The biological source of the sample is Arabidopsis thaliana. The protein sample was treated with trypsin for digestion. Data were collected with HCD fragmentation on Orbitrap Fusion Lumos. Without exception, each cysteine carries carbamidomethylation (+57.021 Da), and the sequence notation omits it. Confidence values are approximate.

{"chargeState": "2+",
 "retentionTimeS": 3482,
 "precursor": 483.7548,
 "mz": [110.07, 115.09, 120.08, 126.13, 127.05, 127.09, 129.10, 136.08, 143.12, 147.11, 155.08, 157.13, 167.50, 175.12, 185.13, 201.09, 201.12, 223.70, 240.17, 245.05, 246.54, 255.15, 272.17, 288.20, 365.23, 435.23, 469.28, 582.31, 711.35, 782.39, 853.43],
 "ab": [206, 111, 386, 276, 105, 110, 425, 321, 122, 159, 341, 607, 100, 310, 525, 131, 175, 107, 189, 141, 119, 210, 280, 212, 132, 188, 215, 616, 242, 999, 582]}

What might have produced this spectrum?
LAAEFYPR
Assignment confidence: near certain
Competing matches: nothing close

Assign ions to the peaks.
m/z 120.08: immonium F
m/z 136.08: immonium Y
m/z 157.13: a2
m/z 175.12: y1
m/z 185.13: b2
m/z 201.09: internal-AE
m/z 255.15: y2-NH3
m/z 272.17: y2
m/z 435.23: y3
m/z 582.31: y4
m/z 711.35: y5
m/z 782.39: y6
m/z 853.43: y7

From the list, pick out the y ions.
y1, y2, y3, y4, y5, y6 and y7.

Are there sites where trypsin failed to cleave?
No, none.

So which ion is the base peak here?
The ion y6 gives the peak at m/z 782.39; it corresponds to the last 6 residues (AEFYPR), charge 1+.